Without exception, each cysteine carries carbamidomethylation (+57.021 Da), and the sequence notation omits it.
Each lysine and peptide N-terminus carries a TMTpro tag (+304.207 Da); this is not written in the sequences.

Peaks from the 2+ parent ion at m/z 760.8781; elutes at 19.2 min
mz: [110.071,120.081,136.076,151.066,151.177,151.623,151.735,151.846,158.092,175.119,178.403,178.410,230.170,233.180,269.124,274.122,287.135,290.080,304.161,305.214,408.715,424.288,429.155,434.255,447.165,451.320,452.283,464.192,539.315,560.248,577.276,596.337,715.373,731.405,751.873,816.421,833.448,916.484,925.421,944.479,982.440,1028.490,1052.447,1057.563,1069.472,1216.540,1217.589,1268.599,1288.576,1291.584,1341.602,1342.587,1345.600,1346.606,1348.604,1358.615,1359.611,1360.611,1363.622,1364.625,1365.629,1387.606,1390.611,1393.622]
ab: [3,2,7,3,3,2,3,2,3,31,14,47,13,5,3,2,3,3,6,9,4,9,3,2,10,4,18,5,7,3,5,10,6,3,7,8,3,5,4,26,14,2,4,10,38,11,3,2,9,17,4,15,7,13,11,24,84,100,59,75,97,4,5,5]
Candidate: FSGYGQLCER
Chance of being right: 0.99
Other possibilities: none in contention
Monoisotopic mass: 1519.7414 Da
Protein's organism: Homo sapiens
Annotated peaks:
  1069.472 y9
  175.119 y1
  944.479 b6
  452.283 b1
  982.440 y8
  1057.563 b7
  596.337 b3
  447.165 y3-NH3
  424.288 a1
  305.214 cleaved tag
  816.421 b5
  539.315 b2
  751.873 p-H2O++
  136.076 imm Y
  304.161 y2
  577.276 y4
  916.484 a6
  464.192 y3
  925.421 y7
  1052.447 y9-NH3
  287.135 y2-NH3
  560.248 y4-NH3
  1217.589 b8
  158.092 y1-NH3
  120.081 imm F

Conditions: The sample under study is from Homo sapiens. Peptides were produced with trypsin as the protease. MS instrument: Orbitrap Fusion Lumos | fragmentation: HCD.